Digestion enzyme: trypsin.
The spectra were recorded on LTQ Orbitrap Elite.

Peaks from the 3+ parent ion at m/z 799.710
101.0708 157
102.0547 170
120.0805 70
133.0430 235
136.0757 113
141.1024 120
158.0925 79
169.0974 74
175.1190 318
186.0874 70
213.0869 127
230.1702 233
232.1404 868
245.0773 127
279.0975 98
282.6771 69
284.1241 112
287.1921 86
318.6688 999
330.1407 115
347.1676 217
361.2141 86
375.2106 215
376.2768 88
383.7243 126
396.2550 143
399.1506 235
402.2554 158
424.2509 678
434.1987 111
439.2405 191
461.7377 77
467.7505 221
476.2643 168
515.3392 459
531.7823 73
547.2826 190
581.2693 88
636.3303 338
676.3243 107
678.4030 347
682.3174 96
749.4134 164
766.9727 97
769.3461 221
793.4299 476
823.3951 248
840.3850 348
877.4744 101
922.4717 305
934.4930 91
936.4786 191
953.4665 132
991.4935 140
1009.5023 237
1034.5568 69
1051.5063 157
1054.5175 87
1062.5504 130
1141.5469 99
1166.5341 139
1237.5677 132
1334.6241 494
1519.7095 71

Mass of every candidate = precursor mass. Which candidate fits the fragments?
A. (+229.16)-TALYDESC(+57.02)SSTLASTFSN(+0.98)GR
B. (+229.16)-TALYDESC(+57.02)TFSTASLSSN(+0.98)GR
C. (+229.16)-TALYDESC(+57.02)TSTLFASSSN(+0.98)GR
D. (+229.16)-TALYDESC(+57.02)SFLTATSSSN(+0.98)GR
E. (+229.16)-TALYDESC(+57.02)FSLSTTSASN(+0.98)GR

A.

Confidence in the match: 99%
Peak annotations:
- y_1, 175.1190
- y_2, 232.1404
- y_3, 347.1676
- y_4, 434.1987
- y_5, 581.2693
- y_6, 682.3174
- y_7, 769.3461
- y_8, 840.3850
- y_9, 953.4665
- y_10, 1054.5175
- y_11, 1141.5469
- b_2, 402.2554
- b_3, 515.3392
- b_4, 678.4030
- b_5, 793.4299
- b_6, 922.4717
- b_7, 1009.5023
- y_1-NH3, 158.0925
- y_3-NH3, 330.1407
- b_7-H2O, 991.4935
- imm(E), 102.0547
- imm(F), 120.0805
- imm(C(cam)), 133.0430
- imm(Y), 136.0757
- tag ion, 230.1702